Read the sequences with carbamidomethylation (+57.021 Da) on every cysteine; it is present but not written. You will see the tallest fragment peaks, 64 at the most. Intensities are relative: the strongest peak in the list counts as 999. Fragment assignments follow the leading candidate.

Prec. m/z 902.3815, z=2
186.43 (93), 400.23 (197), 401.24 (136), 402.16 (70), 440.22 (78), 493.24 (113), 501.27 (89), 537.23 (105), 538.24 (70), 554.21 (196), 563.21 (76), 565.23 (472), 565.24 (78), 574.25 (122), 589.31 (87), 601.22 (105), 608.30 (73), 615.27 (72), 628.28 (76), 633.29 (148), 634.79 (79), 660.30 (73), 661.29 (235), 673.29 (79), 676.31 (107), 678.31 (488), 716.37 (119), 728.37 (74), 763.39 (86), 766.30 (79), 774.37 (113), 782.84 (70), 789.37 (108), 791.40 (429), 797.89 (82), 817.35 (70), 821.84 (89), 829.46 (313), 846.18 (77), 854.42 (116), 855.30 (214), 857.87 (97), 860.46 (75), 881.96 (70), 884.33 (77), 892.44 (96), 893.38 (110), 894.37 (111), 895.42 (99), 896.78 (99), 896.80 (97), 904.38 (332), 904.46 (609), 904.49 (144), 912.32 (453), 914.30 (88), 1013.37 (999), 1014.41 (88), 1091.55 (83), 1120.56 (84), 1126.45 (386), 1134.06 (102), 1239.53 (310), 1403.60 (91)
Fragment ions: 1013.37 y9, 678.31 b6, 565.23 b5, 912.32 y8, 791.40 b7, 1126.45 y10, 1239.53 y11, 661.29 b6-NH3, 855.30 y7, 554.21 y4, 774.37 b7-NH3, 893.38 prec-H2O^2+, 537.23 a5, 892.44 b8, 660.30 b6-H2O, 402.16 b4
Call: ADSQYLITGGEDCSCK
Conf.: 90%
Other possibilities: -
Chemical formula: C72H114N20O30S2
Monoisotopic mass: 1802.7451 Da
Bond coverage: 7 of 15
Order not fixed by the main ion series: A1-Q4, G10-D12, C13-K16

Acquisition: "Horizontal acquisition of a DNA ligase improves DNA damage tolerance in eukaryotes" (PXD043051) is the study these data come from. Sample species: Adineta vaga. Sample conditions: material: whole animal soluble protein extract. Digestion was done with trypsin. Measured on timsTOF Pro.